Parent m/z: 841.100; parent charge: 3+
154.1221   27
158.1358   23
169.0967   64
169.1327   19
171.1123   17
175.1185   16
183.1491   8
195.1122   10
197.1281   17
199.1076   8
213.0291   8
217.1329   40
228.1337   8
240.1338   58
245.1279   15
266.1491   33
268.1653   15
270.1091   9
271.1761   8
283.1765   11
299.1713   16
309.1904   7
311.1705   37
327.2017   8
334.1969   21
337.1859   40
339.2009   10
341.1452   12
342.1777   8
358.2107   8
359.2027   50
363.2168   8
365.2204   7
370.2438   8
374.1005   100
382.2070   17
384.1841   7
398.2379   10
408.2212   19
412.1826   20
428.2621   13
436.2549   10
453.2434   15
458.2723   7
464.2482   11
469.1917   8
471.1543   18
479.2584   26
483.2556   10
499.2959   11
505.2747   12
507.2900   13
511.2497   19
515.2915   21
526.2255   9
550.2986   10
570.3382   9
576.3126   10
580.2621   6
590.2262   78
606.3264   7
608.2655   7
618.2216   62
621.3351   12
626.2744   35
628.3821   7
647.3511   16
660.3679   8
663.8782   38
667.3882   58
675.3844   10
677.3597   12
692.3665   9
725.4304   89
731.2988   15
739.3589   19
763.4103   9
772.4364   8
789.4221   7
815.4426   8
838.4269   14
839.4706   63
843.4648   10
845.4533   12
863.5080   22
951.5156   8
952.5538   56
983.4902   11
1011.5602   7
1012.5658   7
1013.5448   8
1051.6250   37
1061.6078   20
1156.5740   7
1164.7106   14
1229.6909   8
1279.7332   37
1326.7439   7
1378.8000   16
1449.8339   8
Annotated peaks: 175.1185 y(1), 359.2027 y(3), 458.2723 y(4), 515.2915 y(5), 628.3821 y(6), 725.4304 y(7), 363.2168 y(7)++, 839.4706 y(8), 952.5538 y(9), 1051.6250 y(10), 1164.7106 y(11), 1279.7332 y(12), 1378.8000 y(13), 1449.8339 y(14), 342.1777 y(3)-NH3, 268.1653 int PLG, 270.1091 int PDG, 299.1713 int GAAV, 327.2017 int VLN, 341.1452 int PDGA, 358.2107 int PFL, 382.2070 int NPLG, 412.1826 int PDGAA, 511.2497 int PDGAAV
Proposed sequence: QDMPFLPDGAAVDIVLNPLGVPSR
Probability: 0.90
Modified residues: none
Theoretical neutral mass: 2520.3046 Da
Share of listed intensity explained: 29%
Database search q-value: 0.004
From protein: DNA-directed RNA polymerase subunit beta C-terminal section (rpoB2, Q8HTL7)
Protein positions: 349-372
Neutral mass: 2520.278 Da
Order not shown by the fragments: Q1-A10, P22-S23

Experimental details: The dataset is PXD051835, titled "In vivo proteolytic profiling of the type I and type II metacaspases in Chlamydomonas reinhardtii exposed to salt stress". Species sampled: Chlamydomonas reinhardtii. The sample: material: cells; extract: N-terminal peptides enriched by strong cation exchange; mix: wild type (light label) and metacaspase mutant (heavy label). The sample was digested using trypsin. Fragment spectra were generated by HCD and measured on Q Exactive HF.